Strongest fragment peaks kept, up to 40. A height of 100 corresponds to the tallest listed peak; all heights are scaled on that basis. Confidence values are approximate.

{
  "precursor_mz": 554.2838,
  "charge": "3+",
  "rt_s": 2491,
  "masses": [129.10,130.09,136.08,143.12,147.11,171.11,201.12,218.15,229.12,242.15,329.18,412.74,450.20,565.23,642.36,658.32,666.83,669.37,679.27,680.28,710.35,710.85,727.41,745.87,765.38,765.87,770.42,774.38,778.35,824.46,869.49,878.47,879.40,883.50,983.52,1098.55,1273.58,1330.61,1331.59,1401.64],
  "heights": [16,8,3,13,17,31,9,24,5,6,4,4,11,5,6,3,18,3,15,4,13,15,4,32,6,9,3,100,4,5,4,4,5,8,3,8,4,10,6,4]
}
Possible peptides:
#1 LGASPRTVTVNDCEAK (prob. 0.99)
Modified residues: none
Chemical formula: C68H117N21O25S
Calculated mass: 1659.8250 Da
Precursor mass error: +2.7 ppm
Share of listed intensity explained: 81%
Backbone bonds with an ion: 10 of 15
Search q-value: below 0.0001
Protein's organism: Mus musculus
Precursor neutral mass: 1659.830 Da
Residues whose order the peaks leave open: P5-T9, C13-E14
Peak labels: 129.10 [y1-H2O], 130.09 [y1-NH3], 143.12 [a2], 147.11 [y1], 171.11 [b2], 201.12 [y2-NH3], 218.15 [y2], 242.15 [b3], 329.18 [b4], 450.20 [y4], 565.23 [y5], 658.32 [y12-NH3++], 666.83 [y12++], 679.27 [y6], 710.35 [y13++], 710.85 [y13++ isotope], 745.87 [y14++], 765.38 [y15-H2O++], 765.87 [y15-NH3++], 774.38 [y15++], 778.35 [y7], 883.50 [b9]

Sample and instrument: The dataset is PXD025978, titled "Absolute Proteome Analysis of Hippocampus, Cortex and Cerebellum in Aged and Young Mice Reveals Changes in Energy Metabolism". Sample species: Mus musculus. Recorded for this sample: strain: C57BL/10J; extract: SDS lysate, MED FASP LysC and trypsin digest. The proteins had been digested by trypsin. How were the spectra acquired? On Q Exactive HF, using HCD.